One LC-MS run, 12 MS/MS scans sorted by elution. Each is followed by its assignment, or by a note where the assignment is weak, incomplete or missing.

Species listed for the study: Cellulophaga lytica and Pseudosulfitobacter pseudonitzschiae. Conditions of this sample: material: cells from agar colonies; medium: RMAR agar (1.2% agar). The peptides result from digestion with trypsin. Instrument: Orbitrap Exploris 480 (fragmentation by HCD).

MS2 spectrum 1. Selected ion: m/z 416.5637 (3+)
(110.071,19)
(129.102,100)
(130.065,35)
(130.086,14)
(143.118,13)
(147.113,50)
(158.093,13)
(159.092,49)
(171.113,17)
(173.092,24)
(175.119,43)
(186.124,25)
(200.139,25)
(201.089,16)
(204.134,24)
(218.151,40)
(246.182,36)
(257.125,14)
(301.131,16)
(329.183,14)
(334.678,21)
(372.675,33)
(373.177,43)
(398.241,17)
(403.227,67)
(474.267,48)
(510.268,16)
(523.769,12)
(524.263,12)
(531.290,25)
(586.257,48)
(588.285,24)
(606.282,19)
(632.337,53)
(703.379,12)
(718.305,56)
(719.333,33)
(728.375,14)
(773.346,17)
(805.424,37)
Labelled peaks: no ion series assigned
Suggested sequence: unknown

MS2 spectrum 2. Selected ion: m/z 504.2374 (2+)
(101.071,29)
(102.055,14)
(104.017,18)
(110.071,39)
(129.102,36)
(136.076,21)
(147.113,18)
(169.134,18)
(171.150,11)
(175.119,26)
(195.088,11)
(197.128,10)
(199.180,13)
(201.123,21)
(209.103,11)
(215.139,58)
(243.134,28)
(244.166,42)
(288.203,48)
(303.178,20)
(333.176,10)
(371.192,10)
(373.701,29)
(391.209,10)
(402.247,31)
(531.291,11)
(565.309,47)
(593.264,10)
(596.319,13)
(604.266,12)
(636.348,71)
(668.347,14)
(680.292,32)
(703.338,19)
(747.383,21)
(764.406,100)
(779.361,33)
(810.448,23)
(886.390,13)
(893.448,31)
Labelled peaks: 147.113 (y1 +K), 333.176 (y3 +GE), 593.264 (y5 +ME), 680.292 (y6 +S), 779.361 (y7 +V), 129.102 (y1-H2O), 102.055 (a1), 201.123 (a2)
Suggested sequence: EVVSMEGEK [favoured, 80%]
Apparently also in the isolation window: LEQAYVQR/2 at m/z 503.77, with 175.119 (y1), 243.134 (b2), 303.178 (y2), 371.192 (b3), 402.247 (y3), 565.309 (y4), 636.348 (y5), 764.406 (y6), 893.448 (y7)

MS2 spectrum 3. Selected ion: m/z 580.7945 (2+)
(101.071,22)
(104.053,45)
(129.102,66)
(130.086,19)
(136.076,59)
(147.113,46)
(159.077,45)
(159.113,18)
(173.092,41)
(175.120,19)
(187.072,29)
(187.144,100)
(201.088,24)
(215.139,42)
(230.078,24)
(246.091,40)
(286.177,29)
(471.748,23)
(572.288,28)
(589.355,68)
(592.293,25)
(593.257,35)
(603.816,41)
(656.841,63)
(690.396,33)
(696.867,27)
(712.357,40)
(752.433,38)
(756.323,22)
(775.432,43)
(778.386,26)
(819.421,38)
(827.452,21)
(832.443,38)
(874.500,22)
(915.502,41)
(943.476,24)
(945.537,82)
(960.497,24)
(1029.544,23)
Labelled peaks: 147.113 (y1 +K), 752.433 (y6), 915.502 (y7 +Y), 1029.544 (y8 +N), 246.091 (b2 +MN), 129.102 (y1-H2O), 130.086 (y1-NH3), 572.288 (p-NH3 2+), 104.053 (M immonium), 136.076 (Y immonium)
Suggested sequence: MNYYSLNKK [probable, 85%]
Monoisotopic mass: 1159.5696 Da
Mass error: +4.2 ppm
Explained intensity: 27%
Protein's organism: Cellulophaga lytica

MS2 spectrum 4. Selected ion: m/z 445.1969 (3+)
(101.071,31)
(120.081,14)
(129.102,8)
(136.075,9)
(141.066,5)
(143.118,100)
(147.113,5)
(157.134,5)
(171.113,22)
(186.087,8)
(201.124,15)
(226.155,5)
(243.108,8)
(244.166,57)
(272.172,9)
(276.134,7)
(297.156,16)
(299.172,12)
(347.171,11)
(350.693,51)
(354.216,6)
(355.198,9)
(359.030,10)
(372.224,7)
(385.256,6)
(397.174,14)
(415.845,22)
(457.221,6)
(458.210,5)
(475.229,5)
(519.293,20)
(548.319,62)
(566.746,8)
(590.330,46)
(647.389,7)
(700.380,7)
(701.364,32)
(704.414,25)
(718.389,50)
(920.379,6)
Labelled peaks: no ion series assigned
Suggested sequence: no reliable match

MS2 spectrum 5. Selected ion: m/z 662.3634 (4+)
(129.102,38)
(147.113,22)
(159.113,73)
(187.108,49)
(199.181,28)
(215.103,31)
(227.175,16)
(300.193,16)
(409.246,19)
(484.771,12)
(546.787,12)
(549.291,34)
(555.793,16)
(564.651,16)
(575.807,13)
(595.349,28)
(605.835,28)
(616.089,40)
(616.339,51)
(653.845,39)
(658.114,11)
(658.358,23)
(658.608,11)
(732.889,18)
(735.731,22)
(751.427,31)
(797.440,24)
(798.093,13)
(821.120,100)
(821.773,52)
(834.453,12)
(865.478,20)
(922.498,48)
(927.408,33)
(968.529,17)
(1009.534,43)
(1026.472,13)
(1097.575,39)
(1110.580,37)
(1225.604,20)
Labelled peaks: no ion series assigned
Suggested sequence: no confident match
Some peaks fit a peptide that may have been co-isolated: VDTSGNGVSVYVK/2 at m/z 662.84, with 147.113 (y1), 215.103 (b2), 409.246 (y3), 595.349 (y5), 865.478 (y8), 922.498 (y9), 1009.534 (y10), 1110.580 (y11), 1225.604 (y12)

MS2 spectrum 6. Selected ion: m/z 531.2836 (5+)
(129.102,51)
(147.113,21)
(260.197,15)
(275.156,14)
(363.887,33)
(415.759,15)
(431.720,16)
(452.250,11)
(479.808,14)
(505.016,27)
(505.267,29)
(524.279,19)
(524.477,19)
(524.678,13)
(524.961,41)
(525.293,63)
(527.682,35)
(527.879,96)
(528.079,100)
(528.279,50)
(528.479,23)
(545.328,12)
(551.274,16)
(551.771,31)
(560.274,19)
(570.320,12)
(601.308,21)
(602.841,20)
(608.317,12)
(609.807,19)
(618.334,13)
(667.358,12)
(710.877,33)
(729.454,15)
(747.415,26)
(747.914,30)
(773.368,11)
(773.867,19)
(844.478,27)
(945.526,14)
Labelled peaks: no ion series assigned
Suggested sequence: no reliable match

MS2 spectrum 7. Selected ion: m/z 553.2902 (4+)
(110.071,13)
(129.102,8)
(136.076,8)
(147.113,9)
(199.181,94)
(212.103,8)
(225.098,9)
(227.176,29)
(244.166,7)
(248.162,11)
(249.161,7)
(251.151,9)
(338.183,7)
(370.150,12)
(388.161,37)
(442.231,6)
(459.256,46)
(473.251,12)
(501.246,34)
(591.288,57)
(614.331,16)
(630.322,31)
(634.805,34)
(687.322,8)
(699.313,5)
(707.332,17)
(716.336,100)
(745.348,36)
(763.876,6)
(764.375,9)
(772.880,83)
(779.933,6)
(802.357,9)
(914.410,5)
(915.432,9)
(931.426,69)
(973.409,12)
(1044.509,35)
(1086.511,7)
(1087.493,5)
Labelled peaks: no ion series assigned
Suggested sequence: no reliable match
Some peaks fit a peptide that may have been co-isolated: ILYSHLWDGNPNTK/3 at m/z 553.29, with 147.113 (y1), 227.176 (b2), 248.162 (y2), 459.256 (y4), 614.331 (b5), 630.322 (y6), 745.348 (y7), 931.426 (y8), 1044.509 (y9)

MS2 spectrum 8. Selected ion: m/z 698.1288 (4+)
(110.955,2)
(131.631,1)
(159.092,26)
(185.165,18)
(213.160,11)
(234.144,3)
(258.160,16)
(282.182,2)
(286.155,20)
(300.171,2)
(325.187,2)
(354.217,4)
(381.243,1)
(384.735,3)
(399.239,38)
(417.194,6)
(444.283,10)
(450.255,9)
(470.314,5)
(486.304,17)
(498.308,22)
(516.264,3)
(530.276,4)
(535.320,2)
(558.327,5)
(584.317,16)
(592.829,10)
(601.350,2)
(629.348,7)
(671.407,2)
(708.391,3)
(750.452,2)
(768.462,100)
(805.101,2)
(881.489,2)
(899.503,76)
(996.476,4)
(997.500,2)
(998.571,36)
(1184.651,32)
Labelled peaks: no ion series assigned
Suggested sequence: no confident match
Some peaks fit a peptide that may have been co-isolated: VIWVMPINPISK/2 at m/z 698.91, with 213.160 (b2), 234.144 (y2), 399.239 (b3), 444.283 (y4), 498.308 (b4), 558.327 (y5), 629.348 (b5), 671.407 (y6), 768.462 (y7), 899.503 (y8), 998.571 (y9), 1184.651 (y10)

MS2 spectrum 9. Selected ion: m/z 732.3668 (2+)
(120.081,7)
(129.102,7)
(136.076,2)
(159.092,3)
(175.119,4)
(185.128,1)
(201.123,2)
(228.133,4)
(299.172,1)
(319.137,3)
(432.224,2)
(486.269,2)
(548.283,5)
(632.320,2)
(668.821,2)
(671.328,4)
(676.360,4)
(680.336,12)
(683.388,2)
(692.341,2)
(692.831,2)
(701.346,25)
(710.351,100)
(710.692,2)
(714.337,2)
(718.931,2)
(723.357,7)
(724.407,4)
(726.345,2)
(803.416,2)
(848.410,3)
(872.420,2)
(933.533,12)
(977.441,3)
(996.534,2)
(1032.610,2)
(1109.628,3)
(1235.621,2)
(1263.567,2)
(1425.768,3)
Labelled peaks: no ion series assigned
Suggested sequence: no reliable match

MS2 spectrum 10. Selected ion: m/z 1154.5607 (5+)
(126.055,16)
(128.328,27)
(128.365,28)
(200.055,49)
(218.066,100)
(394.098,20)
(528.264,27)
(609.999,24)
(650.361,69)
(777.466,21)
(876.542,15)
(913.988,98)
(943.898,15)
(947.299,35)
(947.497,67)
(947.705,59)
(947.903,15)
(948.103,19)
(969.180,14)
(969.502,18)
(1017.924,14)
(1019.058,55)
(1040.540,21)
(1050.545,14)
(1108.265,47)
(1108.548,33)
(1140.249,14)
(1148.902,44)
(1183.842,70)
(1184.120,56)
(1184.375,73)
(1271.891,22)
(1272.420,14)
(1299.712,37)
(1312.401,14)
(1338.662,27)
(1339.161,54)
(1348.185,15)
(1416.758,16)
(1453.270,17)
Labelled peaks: no ion series assigned
Suggested sequence: no reliable match

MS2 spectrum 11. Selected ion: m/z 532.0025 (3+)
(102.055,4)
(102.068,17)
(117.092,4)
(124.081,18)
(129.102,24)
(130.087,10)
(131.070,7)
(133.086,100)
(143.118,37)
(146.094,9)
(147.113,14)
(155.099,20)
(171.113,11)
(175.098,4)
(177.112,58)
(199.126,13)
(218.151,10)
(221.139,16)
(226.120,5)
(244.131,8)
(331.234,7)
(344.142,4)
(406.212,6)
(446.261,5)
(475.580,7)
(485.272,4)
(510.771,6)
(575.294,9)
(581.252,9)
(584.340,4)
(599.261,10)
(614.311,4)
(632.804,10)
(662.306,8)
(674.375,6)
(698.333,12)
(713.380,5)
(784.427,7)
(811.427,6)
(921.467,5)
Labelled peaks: no ion series assigned
Suggested sequence: no peptide assigned

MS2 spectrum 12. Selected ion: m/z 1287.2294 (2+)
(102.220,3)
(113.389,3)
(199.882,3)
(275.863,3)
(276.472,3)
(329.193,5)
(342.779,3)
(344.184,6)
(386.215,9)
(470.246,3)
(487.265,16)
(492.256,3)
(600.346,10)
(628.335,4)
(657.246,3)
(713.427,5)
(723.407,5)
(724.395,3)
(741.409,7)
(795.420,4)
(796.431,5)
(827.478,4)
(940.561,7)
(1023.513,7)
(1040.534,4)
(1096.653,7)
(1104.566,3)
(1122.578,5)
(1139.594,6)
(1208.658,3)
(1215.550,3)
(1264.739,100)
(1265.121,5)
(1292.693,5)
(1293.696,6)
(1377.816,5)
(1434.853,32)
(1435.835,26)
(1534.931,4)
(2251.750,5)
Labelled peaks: no ion series assigned
Suggested sequence: unidentified